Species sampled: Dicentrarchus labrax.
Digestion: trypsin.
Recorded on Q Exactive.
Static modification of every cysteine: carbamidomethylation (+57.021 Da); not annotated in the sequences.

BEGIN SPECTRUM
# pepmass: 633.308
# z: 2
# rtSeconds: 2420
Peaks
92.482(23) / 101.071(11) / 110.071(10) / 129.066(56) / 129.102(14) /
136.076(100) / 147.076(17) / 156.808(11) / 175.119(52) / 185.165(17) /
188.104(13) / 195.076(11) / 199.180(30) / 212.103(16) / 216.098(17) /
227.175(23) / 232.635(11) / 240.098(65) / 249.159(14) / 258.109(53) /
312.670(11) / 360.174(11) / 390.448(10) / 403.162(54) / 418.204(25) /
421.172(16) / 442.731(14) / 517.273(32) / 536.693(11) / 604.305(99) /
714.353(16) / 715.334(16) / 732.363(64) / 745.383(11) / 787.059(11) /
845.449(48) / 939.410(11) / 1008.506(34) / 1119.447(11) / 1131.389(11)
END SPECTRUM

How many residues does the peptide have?
Length: 10 residues.

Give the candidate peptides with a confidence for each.
- EQYLQSVQDR (near certain)

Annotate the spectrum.
136.076: immonium Y, 604.305: y5, 240.098: b2-H2O, 732.363: y6, 403.162: b3-H2O, 258.109: b2, 175.119: y1, 845.449: y7, 1008.506: y8, 517.273: y4, 418.204: y3, 216.098: int QS, 714.353: y6-H2O, 421.172: b3, 715.334: y6-NH3, 188.104: int QS-CO, 101.071: immonium Q